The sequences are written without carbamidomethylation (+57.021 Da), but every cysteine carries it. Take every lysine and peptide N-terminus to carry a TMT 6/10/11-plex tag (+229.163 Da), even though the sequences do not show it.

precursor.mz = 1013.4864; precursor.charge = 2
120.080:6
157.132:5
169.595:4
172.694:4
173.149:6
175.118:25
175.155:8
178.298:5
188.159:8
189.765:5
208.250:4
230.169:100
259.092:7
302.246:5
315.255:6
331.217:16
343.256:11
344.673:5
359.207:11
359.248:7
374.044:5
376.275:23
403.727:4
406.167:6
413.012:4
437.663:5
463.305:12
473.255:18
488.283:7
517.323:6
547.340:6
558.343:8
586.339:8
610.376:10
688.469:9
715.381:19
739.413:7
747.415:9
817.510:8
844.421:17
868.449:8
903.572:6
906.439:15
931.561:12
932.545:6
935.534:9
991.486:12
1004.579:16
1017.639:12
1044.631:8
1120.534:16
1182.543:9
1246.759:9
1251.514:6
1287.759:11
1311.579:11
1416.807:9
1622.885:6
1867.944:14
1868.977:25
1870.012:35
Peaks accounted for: immonium F = 120.080, y1 = 175.118, cleaved tag = 230.169, a1 = 331.217, b1 = 359.207, b2 = 473.255, y4 = 488.283, a3 = 558.343, b3 = 586.339, b4 = 715.381, b5 = 844.421, y8 = 906.439, b6 = 991.486, b7 = 1120.534, y10 = 1182.543, y11 = 1311.579
Candidate sequences:
1. ENIEEFEMGTEEAIR (prob. 0.99)
Mods: only the fixed ones
Elemental formula: C83[13C]4H137N20[15N]O32S
Calculated mass: 2024.9564 Da
Mass error: +0.9 ppm
Cleavages seen: 9 of 14
From protein: Armadillo repeat-containing protein 6 (Armc6, Q8BNU0)
Location: 17-31
Taxon: Mus musculus
Precursor neutral mass: 2024.958 Da

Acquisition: The study's record names Homo sapiens and Mus musculus. The sample: method: TMT isobaric labelling, high pH reversed-phase fractionation, nanoLC-MS/MS DDA; fraction: fraction 3. The digest was prepared with trypsin. Fragmentation by HCD.